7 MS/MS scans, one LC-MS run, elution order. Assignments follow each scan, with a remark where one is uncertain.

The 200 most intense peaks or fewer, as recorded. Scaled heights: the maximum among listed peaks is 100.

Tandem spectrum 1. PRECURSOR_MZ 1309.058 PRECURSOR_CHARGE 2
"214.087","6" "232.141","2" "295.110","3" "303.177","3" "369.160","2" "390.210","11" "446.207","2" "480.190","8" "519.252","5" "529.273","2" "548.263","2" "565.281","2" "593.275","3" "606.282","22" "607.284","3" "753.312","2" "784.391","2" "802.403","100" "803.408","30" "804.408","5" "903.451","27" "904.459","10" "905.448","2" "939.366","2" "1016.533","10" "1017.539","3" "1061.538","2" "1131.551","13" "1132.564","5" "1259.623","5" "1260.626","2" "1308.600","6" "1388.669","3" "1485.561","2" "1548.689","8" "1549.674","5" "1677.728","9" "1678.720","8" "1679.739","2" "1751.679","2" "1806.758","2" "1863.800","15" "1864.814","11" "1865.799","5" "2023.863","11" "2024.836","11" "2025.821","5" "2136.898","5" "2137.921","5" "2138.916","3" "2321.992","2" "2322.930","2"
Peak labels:
y2 232.141
b2 295.110
y3 303.177
y4 390.210
internal M(+15.99)GQL 446.207
b4 480.190
y5 519.252
b5-CH4SO 529.273
a5 565.281
b5 593.275
y6 606.282
y6 isotope 607.284
b6 753.312
y8-H2O 784.391
y8 802.403
y8 isotope 803.408
y8 2nd isotope 804.408
y9 903.451
y9 isotope 904.459
b8 939.366
y10 1016.533
y10 isotope 1017.539
y11 1131.551
y12 1259.623
y12 isotope 1260.626
y13 1388.669
b12 1485.561
y14 1548.689
y15 1677.728
y15 isotope 1678.720
y16 1806.758
y17 1863.800
y17 isotope 1864.814
y19 2136.898
y21 2321.992
First choice: FM(+15.99)GQLC(+57.02)GEEC(+57.02)EQDLTPVSESAGR picked at isotope +1, 0.99
Monoisotopic mass: 2615.0938 Da; Intensity explained: 82%; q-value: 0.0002; Observed mass: 2616.101 Da (M+1 peak)

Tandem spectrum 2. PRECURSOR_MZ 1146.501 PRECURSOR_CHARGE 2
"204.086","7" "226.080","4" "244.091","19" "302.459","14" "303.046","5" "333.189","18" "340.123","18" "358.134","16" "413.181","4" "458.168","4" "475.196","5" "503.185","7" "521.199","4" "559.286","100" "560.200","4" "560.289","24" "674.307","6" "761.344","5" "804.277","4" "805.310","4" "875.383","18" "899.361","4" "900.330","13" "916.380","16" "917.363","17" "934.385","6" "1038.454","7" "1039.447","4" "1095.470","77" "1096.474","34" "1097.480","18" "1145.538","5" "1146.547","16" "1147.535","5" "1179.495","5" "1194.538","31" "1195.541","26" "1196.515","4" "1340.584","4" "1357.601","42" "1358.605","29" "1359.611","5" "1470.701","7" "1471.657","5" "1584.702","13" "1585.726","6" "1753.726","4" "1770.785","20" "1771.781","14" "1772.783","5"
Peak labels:
b2-H2O 226.080
b2 244.091
y2 333.189
b3-H2O 340.123
b3 358.134
internal PEW 413.181
b4-H2O 503.185
b4 521.199
y4 559.286
b5-H2O 560.200
y4 isotope 560.289
y5 674.307
y6 761.344
b7-NH3 804.277
y7 875.383
b8-H2O 916.380
b8-NH3 917.363
b8 934.385
y8 1038.454
y9 1095.470
y9 isotope 1096.474
y9 2nd isotope 1097.480
b10-NH3 1179.495
y10 1194.538
y10 isotope 1195.541
b10 1196.515
y11-NH3 1340.584
y11 1357.601
y11 isotope 1358.605
y11 2nd isotope 1359.611
y12 1470.701
y15 1770.785
y15 isotope 1771.781
y15 2nd isotope 1772.783
First choice: ENNYGENLYVGYNSDPEWK picked at isotope +1, 0.99
Monoisotopic mass: 2289.9815 Da; Intensity explained: 84%; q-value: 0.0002; Observed mass: 2290.987 Da (M+1 peak)

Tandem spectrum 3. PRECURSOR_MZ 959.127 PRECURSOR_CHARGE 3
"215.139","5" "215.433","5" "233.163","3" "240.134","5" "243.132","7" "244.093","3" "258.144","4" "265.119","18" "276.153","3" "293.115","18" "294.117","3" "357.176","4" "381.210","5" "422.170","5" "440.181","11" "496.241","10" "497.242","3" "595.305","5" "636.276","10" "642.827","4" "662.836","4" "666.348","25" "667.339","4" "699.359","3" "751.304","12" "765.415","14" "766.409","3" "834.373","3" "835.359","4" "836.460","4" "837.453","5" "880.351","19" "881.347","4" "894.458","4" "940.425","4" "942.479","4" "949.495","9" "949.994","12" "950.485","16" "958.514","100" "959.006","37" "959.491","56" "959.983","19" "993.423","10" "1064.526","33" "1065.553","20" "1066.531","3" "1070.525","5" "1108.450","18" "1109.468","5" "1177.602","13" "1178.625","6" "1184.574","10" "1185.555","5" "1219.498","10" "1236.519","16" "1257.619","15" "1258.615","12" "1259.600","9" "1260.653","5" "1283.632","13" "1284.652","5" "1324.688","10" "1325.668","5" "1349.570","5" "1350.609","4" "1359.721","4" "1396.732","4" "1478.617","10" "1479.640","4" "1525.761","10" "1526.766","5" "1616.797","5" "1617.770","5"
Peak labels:
y2-NH3 258.144
internal ELN 357.176
y5 636.276
y6 751.304
y7 880.351
y7 isotope 881.347
y8 993.423
b9 1070.525
y9 1108.450
b10 1184.574
y10-NH3 1219.498
y10 1236.519
b11 1283.632
y11 1349.570
b12 1396.732
y12 1478.617
b13 1525.761
b13 isotope 1526.766
First choice: KVLDEELNENVLEIQDIEDSNC(+57.02)QK picked at isotope +1, 0.90
Monoisotopic mass: 2873.3600 Da; Intensity explained: 21%; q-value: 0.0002; Observed mass: 2874.359 Da (M+1 peak)

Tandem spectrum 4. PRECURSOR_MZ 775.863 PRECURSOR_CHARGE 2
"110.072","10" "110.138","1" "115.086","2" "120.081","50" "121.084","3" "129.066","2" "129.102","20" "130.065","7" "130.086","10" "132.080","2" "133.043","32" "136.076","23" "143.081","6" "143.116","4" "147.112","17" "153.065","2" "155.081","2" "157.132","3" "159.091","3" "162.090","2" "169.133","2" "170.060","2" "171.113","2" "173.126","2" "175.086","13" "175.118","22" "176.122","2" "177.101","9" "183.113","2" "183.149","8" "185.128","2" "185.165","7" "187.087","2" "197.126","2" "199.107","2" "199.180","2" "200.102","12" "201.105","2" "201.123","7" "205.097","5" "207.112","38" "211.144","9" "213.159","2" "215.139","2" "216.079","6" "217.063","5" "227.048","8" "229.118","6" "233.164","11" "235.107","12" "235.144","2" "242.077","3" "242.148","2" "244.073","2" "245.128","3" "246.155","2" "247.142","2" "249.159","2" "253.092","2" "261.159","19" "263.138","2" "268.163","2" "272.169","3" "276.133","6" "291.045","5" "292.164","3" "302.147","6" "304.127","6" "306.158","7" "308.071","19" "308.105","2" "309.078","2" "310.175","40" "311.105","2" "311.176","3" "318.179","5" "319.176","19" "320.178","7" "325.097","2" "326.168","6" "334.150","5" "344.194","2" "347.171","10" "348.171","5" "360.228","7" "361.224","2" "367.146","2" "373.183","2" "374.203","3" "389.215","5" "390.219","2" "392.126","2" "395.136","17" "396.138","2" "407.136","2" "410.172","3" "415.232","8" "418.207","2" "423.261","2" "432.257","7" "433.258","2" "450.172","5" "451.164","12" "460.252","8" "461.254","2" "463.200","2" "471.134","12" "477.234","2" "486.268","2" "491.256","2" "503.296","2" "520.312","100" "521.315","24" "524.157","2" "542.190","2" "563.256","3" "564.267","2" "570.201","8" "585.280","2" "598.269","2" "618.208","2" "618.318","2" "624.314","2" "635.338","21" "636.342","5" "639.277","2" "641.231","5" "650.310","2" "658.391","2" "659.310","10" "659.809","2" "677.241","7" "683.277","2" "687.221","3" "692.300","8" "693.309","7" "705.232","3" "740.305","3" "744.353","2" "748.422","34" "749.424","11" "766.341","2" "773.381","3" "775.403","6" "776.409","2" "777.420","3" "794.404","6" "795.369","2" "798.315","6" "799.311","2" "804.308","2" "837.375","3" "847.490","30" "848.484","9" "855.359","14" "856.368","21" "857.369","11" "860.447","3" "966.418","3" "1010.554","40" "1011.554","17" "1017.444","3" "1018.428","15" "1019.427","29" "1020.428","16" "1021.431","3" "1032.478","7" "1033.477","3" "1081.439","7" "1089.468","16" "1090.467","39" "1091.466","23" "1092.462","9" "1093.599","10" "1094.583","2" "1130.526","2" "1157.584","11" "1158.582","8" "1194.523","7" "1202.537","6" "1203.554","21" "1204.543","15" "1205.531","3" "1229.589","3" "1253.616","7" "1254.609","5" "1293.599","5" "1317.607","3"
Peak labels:
a2 115.086
imm. F 120.081
imm. F isotope 121.084
imm. C(cam) 133.043
imm. Y 136.076
b2 143.081
y1 175.118
y1 isotope 176.122
b3 200.102
b3 isotope 201.105
a4 319.176
a4 isotope 320.178
b4 347.171
b4 isotope 348.171
a5 432.257
a5 isotope 433.258
y3 450.172
b5 460.252
b5 isotope 461.254
y4 563.256
y5 692.300
y5 isotope 693.309
prec-NH3^2+ 766.341
y6 855.359
y6 isotope 856.368
y6 2nd isotope 857.369
y7 1018.428
y7 isotope 1019.427
y7 2nd isotope 1020.428
y7 3rd isotope 1021.431
y8 1089.468
y8 isotope 1090.467
y8 2nd isotope 1091.466
y8 3rd isotope 1092.462
y9 1202.537
First choice: AAGFLAYYEIC(+57.02)DR picked at isotope +2, 0.99
Monoisotopic mass: 1547.7079 Da; Intensity explained: 30%; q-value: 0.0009; Observed mass: 1549.711 Da (M+2 peak)

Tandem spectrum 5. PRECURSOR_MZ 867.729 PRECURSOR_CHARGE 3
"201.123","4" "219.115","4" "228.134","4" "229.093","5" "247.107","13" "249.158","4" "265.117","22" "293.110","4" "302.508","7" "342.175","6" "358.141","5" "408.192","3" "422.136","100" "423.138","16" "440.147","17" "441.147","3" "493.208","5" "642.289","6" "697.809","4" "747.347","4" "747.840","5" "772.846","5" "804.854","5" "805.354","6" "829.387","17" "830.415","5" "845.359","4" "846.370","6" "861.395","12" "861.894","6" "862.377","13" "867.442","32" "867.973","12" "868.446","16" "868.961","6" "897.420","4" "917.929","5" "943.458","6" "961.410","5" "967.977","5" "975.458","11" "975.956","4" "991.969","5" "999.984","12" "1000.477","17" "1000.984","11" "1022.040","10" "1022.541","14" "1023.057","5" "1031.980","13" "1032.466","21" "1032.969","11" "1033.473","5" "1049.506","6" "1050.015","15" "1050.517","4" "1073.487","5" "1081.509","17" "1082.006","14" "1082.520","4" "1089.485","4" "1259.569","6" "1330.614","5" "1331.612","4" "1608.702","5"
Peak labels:
internal NL 228.134
internal NN 229.093
a2 265.117
b2 293.110
internal NNL 342.175
b3-H2O 422.136
b3-H2O isotope 423.138
b3 440.147
b3 isotope 441.147
y12^2+ 697.809
y13^2+ 747.347
y14^2+ 804.854
y14^2+ isotope 805.354
y7-NH3 845.359
y15^2+ 861.395
y15^2+ isotope 861.894
y7 862.377
y16^2+ 917.929
b8-H2O 975.458
y18^2+ 1031.980
y19^2+ 1081.509
y19^2+ isotope 1082.006
b19^2+ 1089.485
y14 1608.702
First choice: EYM(+15.99)VNNLIDVASMKDGFSFNM(+31.99)K, 0.25; else EYM(+15.99)VNNLIDVASM(+31.99)KDGFSFNMK, 0.10; else something else, 0.65
Observed mass: 2600.165 Da

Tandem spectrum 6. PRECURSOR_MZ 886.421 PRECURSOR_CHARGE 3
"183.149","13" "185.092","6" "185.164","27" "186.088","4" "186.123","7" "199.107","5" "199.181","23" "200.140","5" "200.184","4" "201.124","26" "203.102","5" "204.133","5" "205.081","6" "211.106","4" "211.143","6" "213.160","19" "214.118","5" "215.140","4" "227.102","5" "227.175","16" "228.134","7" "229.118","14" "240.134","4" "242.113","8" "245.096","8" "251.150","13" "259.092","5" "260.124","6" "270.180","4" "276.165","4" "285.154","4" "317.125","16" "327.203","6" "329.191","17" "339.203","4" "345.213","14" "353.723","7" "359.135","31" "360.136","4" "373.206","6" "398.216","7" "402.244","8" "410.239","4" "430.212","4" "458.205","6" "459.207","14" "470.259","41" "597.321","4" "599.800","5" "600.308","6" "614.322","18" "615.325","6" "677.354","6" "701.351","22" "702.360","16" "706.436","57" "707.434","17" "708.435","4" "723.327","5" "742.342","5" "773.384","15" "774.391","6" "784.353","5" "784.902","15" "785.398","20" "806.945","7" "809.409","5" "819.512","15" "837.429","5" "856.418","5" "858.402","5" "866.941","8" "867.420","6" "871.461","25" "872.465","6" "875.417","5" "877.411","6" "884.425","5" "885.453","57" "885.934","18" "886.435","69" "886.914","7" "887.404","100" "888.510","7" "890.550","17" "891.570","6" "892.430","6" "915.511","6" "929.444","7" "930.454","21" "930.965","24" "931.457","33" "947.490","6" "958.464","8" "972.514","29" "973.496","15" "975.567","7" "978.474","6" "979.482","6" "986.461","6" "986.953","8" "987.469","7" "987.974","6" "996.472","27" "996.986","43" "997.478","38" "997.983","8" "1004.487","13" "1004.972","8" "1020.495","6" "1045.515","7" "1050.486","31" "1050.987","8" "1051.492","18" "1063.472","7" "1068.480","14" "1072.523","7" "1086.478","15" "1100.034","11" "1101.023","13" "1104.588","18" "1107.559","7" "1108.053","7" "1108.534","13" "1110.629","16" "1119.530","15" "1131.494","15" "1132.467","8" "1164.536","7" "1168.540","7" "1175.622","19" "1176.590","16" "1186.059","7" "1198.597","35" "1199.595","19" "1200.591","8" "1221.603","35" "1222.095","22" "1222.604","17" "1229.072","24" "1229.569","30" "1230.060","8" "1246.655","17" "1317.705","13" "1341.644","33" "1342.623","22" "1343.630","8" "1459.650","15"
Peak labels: none
First choice: not identified
Observed mass: 2656.241 Da

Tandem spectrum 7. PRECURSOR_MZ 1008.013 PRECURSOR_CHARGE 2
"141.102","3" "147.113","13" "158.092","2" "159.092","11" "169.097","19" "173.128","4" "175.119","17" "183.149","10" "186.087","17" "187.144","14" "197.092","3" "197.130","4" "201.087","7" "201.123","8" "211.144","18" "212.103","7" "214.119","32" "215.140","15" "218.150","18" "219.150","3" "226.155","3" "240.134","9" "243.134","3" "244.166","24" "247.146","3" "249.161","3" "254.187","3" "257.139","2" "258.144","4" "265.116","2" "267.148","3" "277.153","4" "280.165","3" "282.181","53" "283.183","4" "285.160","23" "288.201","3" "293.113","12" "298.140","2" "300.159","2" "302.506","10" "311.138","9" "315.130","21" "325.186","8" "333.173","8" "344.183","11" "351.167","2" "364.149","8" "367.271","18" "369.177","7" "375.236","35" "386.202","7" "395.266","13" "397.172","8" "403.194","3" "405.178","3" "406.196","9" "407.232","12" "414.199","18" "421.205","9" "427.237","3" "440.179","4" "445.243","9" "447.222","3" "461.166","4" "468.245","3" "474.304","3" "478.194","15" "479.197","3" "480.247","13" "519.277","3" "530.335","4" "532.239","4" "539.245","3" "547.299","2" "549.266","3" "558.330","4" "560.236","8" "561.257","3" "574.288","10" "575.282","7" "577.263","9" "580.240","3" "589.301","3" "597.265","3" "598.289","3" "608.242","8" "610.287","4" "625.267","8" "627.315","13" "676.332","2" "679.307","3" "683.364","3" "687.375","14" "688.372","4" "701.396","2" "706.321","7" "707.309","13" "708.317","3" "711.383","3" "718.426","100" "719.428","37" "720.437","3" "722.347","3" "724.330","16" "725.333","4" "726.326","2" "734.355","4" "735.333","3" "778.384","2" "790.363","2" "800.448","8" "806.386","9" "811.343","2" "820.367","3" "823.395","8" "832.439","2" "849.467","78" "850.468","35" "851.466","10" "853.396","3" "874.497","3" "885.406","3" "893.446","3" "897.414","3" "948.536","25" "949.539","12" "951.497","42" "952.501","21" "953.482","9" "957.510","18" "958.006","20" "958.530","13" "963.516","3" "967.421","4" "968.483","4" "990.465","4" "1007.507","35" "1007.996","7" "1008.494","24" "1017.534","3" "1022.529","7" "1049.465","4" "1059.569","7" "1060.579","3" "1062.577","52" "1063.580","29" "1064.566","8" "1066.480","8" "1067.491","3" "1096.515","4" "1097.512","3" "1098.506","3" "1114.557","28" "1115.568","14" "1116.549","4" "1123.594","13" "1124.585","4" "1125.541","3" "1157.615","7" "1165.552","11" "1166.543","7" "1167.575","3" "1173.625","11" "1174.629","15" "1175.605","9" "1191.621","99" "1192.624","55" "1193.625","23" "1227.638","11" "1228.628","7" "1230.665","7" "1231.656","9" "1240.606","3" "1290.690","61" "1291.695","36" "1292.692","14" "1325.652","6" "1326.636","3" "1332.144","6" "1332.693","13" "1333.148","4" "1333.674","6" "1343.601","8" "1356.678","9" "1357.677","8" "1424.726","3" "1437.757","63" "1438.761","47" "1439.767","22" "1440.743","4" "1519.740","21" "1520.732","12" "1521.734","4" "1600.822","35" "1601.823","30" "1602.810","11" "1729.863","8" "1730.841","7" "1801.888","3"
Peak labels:
y1-NH3 158.092
internal SL-CO 173.128
y1 175.119
internal NA 186.087
b2-NH3 197.092
internal AE 201.087
internal SL 201.123
b2 214.119
internal FV-CO 219.150
internal FV 247.146
internal EY-CO 265.116
b3-H2O 267.148
y2 288.201
internal EY 293.113
internal YF 311.138
internal NAE 315.130
internal AEY 364.149
y3 375.236
a4 386.202
b4-NH3 397.172
b4 414.199
internal EYF 440.179
y4 474.304
internal NAEY 478.194
internal NAEY isotope 479.197
a5 549.266
b5-NH3 560.236
b5 577.263
y6-NH3 701.396
b6-H2O 706.321
b6-NH3 707.309
b6-NH3 isotope 708.317
y6 718.426
y6 isotope 719.428
y6 2nd isotope 720.437
b6 724.330
b6 isotope 725.333
b7 823.395
y7-NH3 832.439
y7 849.467
y7 isotope 850.468
y7 2nd isotope 851.466
y8 948.536
y8 isotope 949.539
prec^2+ 1007.507
b9-NH3 1049.465
y9 1062.577
y9 isotope 1063.580
b9 1066.480
b9 isotope 1067.491
b10 1165.552
y10 1191.621
y10 isotope 1192.624
y10 2nd isotope 1193.625
y11 1290.690
y11 isotope 1291.695
y11 2nd isotope 1292.692
y12 1437.757
y12 isotope 1438.761
y12 2nd isotope 1439.767
y13 1600.822
y13 isotope 1601.823
y14 1729.863
First choice: VNAEYFVENVMPFVSLR picked at isotope +1, 0.99
Monoisotopic mass: 2013.0030 Da; Intensity explained: 54%; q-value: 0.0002; Observed mass: 2014.011 Da (M+1 peak)

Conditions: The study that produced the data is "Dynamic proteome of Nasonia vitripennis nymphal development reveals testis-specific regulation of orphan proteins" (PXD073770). Species sampled: Nasonia vitripennis. Digestion of the proteins employed trypsin. The measurements were made on Q Exactive HF.